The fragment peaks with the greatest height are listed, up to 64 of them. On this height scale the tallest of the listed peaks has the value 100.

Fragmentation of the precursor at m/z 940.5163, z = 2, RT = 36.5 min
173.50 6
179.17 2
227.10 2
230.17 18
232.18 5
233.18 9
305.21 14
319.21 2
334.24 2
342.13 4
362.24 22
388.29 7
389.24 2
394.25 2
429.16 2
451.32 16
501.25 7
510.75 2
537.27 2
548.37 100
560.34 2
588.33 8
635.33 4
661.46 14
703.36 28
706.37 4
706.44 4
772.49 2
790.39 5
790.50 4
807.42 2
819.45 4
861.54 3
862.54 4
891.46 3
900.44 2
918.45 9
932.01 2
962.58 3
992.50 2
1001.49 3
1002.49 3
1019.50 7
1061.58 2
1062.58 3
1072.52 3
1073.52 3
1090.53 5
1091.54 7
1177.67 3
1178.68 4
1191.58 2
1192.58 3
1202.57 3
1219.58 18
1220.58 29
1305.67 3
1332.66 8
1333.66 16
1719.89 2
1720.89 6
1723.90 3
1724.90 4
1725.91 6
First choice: (tmtpro)-GPEDSQTAELPK(tmtpro)
Chance of being right: 0.99
Calculated monoisotopic mass: 1879.0184 Da
Precursor error: -0.2 ppm
Explained intensity: 63%
Source protein: Zinc transporter ZIP12 (Slc39a12, A0ABK0LAK9)
Protein's organism: Rattus norvegicus
Observed mass: 1879.018 Da
Residues the ladder does not order: P2-E3
What each peak is: y2 548.37, b4 703.36, b1 362.24, b9 1219.58, y1 451.32, intact tag 305.21, y3 661.46, b6 918.45, b3 588.33, b10 1332.66, b7 1019.50, b5 790.39, b8 1090.53, y4 790.50, int PED 342.13, y8 13C 1178.68, y6 962.58, b7-H2O 13C 1002.49, a9 13C 1192.58, y8 1177.67, b8-H2O 13C 1073.52, y5 861.54, b7-H2O 1001.49, b8-H2O 1072.52, a3 560.34, a1 334.24, a9 1191.58, int PE 227.10, b6-H2O 900.44, int PEDS 429.16, y4-H2O 772.49

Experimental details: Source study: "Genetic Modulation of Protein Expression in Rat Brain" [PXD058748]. Source species: Rattus norvegicus. Sample details: material: whole brain. Enzyme: trypsin. MS2 spectra: HCD, acquired on Orbitrap Fusion.